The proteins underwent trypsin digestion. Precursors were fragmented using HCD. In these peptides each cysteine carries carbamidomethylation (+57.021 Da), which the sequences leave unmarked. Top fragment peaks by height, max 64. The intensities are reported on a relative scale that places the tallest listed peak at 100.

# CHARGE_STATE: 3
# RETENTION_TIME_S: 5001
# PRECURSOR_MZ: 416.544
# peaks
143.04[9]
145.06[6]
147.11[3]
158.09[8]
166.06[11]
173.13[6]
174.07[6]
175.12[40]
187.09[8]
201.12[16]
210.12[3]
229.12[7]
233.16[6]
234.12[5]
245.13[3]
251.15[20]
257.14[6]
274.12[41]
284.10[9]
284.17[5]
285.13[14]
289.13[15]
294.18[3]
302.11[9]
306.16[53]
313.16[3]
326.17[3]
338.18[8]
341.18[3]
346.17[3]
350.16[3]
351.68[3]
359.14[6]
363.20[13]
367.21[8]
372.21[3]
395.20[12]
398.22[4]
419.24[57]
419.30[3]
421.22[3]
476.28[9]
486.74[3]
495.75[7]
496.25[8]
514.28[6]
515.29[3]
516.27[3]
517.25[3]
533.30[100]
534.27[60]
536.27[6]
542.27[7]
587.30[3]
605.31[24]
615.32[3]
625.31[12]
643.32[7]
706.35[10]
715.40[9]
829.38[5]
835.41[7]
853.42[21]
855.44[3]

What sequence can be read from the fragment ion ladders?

A precursor at m/z 416.544 with charge 3+ means a neutral mass of 1246.610 Da.

y series, read from the C-terminus, beginning at water plus a proton (19.018):
y1 175.12: +156.10 = R
y2 306.16: +131.04 = M
y3 419.24: +113.08 = L/I
y4 534.27: +115.03 = D
y5 605.31: +71.04 = A
y6 706.35: +101.04 = T
y7 853.42: +147.07 = F
Step from the last y ion to MH+: 394.20 = a gap of unknown composition

The b series is read from the N-terminus and starts from a proton (1.007):
b2 145.06: +144.05 = tentatively G + S, order unknown
b4 395.20: +250.14 = tentatively H + L/I, order unknown
b5 542.27: +147.07 = F
b6 643.32: +101.05 = T
b? 829.38: +186.06 = tentatively W, or A + D, or E + G, order unknown
End of the b ladder to MH+ - H2O: 400.23 = a gap of unknown composition

These steps get as far as [gap 144.05][gap 250.14]FTADLMR, leaving the gaps open. L is written for L/I.

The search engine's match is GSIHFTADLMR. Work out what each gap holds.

144.05: GS, 144.053 by calculation
250.14: IH, 250.143 by calculation
Peptide mass: 1246.613 Da (calculated).

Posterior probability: 99%
Fragment matches: y4 (534.27) | y3 (419.24) | y2 (306.16) | y1 (175.12) | y5 (605.31) | y7 (853.42) | int(IH) (251.15) | int(SI) (201.12) | y2-NH3 (289.13) | int(HF) (285.13) | b6-H2O (625.31) | b4 (395.20) | y6 (706.35) | a4 (367.21) | int(SIH) (338.18) | y1-NH3 (158.09) | y7-H2O (835.41) | b6 (643.32) | int(DL) (229.12) | y8^2 (495.75) | b5 (542.27) | b2 (145.06) | int(HF-CO) (257.14) | a5 (514.28) | int(SI-CO) (173.13) | b8 (829.38) | int(IHF) (398.22) | y4-NH3 (517.25) | y5-H2O (587.30) | b6-H2O^2 (313.16) | y3^2 (210.12) | a6 (615.32) | y8-H2O^2 (486.74)